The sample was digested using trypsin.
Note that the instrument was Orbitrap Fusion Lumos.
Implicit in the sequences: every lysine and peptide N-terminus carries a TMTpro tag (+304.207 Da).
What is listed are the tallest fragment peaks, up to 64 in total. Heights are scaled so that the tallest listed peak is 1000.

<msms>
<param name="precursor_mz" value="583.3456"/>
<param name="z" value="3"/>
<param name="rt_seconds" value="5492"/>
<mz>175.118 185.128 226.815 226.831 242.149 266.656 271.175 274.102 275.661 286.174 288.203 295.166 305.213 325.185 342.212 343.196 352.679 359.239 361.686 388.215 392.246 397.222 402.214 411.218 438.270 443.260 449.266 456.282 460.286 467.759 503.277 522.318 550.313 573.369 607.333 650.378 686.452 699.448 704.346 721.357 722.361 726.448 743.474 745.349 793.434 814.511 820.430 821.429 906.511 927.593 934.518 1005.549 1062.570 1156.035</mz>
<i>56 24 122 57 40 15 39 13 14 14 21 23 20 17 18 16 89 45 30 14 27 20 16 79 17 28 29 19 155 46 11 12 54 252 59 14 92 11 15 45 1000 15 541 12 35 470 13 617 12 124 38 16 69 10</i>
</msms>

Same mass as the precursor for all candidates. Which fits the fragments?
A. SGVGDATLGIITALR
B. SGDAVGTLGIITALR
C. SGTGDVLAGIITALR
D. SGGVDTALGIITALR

C, SGTGDVLAGIITALR. Matching the b and y ions to the spectrum gives 12 for A, 12 for B, 19 for C and 14 for D.

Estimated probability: 85%
Lower-ranked matches: SGTGDVLAGILTALR (15%)
Ion assignments, taking the likeliest candidate: 175.118: y1 | 288.203: y2 | 359.239: y3 | 460.286: y4 | 573.369: y5 | 686.452: y6 | 743.474: y7 | 814.511: y8 | 927.593: y9 | 650.378: y13^2 | 392.246: b1 | 449.266: b2 | 550.313: b3 | 607.333: b4 | 722.361: b5 | 821.429: b6 | 934.518: b7 | 1005.549: b8 | 1062.570: b9 | 271.175: y2-NH3 | 342.212: y3-NH3 | 443.260: y4-NH3 | 726.448: y7-NH3 | 704.346: b5-H2O | 522.318: a3 | 793.434: a6 | 185.128: LA internal | 242.149: LAG internal | 274.102: TGD internal | 286.174: ITA internal | 305.213: tag ion